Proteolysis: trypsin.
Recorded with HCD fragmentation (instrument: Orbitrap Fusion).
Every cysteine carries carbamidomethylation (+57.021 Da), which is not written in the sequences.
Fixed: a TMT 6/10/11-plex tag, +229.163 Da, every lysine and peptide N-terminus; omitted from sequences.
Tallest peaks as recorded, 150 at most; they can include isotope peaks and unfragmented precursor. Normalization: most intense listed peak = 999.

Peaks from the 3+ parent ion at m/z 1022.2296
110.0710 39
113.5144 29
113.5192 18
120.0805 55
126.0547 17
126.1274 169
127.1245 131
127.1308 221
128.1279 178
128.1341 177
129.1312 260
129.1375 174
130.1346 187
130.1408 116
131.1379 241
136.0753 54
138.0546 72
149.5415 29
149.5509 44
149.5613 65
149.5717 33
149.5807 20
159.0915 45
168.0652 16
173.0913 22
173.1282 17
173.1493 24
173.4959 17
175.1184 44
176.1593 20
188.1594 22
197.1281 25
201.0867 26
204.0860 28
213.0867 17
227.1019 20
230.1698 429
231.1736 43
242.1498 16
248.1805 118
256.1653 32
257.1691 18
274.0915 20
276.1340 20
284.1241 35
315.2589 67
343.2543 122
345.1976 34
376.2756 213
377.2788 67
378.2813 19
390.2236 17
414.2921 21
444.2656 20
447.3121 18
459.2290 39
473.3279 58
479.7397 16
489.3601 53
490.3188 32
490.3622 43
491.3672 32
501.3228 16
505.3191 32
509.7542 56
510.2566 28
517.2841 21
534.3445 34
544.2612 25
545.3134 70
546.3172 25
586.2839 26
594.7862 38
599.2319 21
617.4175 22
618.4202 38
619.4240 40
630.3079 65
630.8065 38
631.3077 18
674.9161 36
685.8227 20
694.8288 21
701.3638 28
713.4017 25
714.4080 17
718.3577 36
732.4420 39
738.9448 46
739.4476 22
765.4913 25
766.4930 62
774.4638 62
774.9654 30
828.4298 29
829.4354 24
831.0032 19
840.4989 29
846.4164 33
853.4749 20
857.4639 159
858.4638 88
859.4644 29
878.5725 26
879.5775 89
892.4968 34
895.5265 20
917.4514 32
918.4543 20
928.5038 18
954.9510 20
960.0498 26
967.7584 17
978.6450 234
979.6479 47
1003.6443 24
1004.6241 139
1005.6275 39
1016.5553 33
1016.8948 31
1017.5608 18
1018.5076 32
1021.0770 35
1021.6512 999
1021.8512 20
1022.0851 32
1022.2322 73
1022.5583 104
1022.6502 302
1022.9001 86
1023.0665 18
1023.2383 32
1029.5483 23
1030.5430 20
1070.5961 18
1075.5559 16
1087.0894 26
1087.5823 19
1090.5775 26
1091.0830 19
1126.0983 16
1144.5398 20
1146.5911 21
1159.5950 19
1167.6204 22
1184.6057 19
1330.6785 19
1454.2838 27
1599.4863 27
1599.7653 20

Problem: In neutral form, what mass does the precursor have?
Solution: It is 3063.667 Da, since (m/z − 1.00728) × 3 gives that value.

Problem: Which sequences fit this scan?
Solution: LASYLDKVQALEEANNDLENK
Confidence in the match: secure
Could also be: none

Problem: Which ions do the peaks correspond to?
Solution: 230.1698 is tag ion, 129.1312 is reporter, 131.1379 is reporter, 127.1308 is reporter, 376.2756 is y1+, 130.1346 is reporter, 128.1279 is reporter, 128.1341 is reporter, 129.1375 is reporter, 126.1274 is reporter, 127.1245 is reporter, 343.2543 is b1+, 130.1408 is reporter, 1022.5583 is prec+++ isotope, 1022.9001 is prec+++ 2nd isotope, 1022.2322 is prec+++, 315.2589 is a1+, 377.2788 is y1+ isotope, 774.4638 is b10++, 473.3279 is a3+, 136.0753 is Imm-Y, 738.9448 is b9++, 231.1736 is tag ion isotope, 732.4420 is y4+, 674.9161 is b8++, 892.4968 is b6+, 1016.5553 is prec-NH3+++, 1023.2383 is prec+++ 3rd isotope, 490.3188 is y2+, 1016.8948 is prec-NH3+++ isotope, 774.9654 is b10++ isotope, 1087.0894 is y15++, 960.0498 is b13++, 739.4476 is b9++ isotope, 1146.5911 is y8+, 414.2921 is b2+, 895.5265 is b12++, 1087.5823 is y15++ isotope, 378.2813 is y1+ 2nd isotope, 831.0032 is b11++, 501.3228 is b3+, 1075.5559 is y7+